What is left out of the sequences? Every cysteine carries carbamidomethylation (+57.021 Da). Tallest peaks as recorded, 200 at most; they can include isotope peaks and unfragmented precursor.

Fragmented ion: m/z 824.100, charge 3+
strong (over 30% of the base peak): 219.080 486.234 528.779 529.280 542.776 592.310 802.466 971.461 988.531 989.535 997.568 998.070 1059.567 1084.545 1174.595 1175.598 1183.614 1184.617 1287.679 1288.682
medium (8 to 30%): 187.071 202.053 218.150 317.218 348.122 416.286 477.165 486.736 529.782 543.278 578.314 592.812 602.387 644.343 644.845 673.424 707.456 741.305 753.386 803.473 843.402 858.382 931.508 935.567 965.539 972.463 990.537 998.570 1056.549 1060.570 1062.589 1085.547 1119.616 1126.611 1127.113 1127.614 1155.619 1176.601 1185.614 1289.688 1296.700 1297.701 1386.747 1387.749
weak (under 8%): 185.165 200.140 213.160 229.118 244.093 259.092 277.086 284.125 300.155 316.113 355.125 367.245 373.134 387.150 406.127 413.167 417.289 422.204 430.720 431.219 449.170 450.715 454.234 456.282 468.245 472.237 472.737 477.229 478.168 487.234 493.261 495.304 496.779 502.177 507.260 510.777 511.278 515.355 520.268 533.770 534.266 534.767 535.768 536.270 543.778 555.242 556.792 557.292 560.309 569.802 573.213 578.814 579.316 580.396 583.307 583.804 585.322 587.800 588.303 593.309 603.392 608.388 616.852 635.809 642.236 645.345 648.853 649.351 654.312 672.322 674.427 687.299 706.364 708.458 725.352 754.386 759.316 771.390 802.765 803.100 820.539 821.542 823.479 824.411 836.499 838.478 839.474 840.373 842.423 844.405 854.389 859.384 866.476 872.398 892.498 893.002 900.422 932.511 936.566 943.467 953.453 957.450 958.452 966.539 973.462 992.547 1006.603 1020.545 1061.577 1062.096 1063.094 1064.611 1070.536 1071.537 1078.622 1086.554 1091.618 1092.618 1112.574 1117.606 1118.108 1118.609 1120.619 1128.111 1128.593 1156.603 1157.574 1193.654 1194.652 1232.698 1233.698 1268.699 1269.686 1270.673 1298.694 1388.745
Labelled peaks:
218.150,y2
317.218,y3
416.286,y4
515.355,y5
602.387,y6
673.424,y7
802.466,y8
931.508,y9
988.531,y10
1059.567,y11
1174.595,y12
587.800,y12++
1287.679,y13
644.343,y13++
1386.747,y14
892.498,y17++
997.568,y19++
1062.096,y20++
1126.611,y21++
219.080,b2
348.122,b3
477.165,b4
687.299,b6
843.402,b7
422.204,b7++
971.461,b8
486.234,b8++
1084.545,b9
542.776,b9++
1183.614,b10
592.310,b10++
1296.700,b11
648.853,b11++
706.364,b12++
200.140,y2-H2O
1157.574,y12-NH3
1117.606,y21-H2O++
284.125,b3-CH4SO
413.167,b4-CH4SO
953.453,b8-H2O
477.229,b8-H2O++
1020.545,b9-CH4SO
533.770,b9-H2O++
1119.616,b10-CH4SO
583.307,b10-H2O++
1232.698,b11-CH4SO
449.170,a4
943.467,a8
1056.549,a9
1155.619,a10
1268.699,a11
802.765,parent-CH4SO+++
185.165,internal IV-CO
187.071,internal N(deam)A
213.160,internal IV
229.118,internal LN(deam)
244.093,internal N(deam)AG
259.092,internal EE
277.086,internal M(ox)E
300.155,internal LN(deam)A
316.113,internal GEE
367.245,internal PLR
373.134,internal N(deam)AGE
387.150,internal AGEE
406.127,internal M(ox)EE
495.304,internal PLRQ
608.388,internal PLRQI
707.456,internal PLRQIV
417.289,y4 isotope
478.168,b4 isotope
486.736,b8++ isotope
487.234,b8++ 2nd isotope
543.278,b9++ isotope
543.778,b9++ 2nd isotope
583.804,b10-H2O++ isotope
588.303,y12++ isotope
592.812,b10++ isotope
593.309,b10++ 2nd isotope
603.392,y6 isotope
644.845,y13++ isotope
645.345,y13++ 2nd isotope
649.351,b11++ isotope
674.427,y7 isotope
708.458,internal PLRQIV isotope
803.100,parent-CH4SO+++ isotope
803.473,y8 isotope
844.405,b7 isotope
893.002,y17++ isotope
932.511,y9 isotope
972.463,b8 isotope
973.462,b8 2nd isotope
989.535,y10 isotope
990.537,y10 2nd isotope
998.070,y19++ isotope
998.570,y19++ 2nd isotope
1060.570,y11 isotope
1061.577,y11 2nd isotope
1062.589,y20++ isotope
1063.094,y20++ 2nd isotope
1085.547,b9 isotope
1086.554,b9 2nd isotope
1118.108,y21-H2O++ isotope
1118.609,y21-H2O++ 2nd isotope
1120.619,b10-CH4SO isotope
1127.113,y21++ isotope
1127.614,y21++ 2nd isotope
1128.111,y21++ 3rd isotope
1175.598,y12 isotope
1176.601,y12 2nd isotope
1184.617,b10 isotope
1185.614,b10 2nd isotope
1233.698,b11-CH4SO isotope
1288.682,y13 isotope
1289.688,y13 2nd isotope
1297.701,b11 isotope
1298.694,b11 2nd isotope
1387.749,y14 isotope
1388.745,y14 2nd isotope
Top candidate: AM(ox)EEPLRQIVLN(deam)AGEEASVVVAK - 99%
Modifications: oxidation on M2 and deamidation on N12
Calculated monoisotopic mass: 2469.2785 Da
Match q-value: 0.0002

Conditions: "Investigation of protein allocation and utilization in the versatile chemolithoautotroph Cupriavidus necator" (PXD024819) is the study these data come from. The analysed material came from Cupriavidus necator H16. Experimental condition: strain: H16 (DSM 428); genome: GCA_000009285.2; material: whole cells; setting: chemostat steady state; medium: minimal medium, ammonium limitation (fructose carbon source); dilution rate: 0.20 per hour. Digestion of the proteins employed trypsin. Spectra from Q Exactive HF, fragmentation method HCD.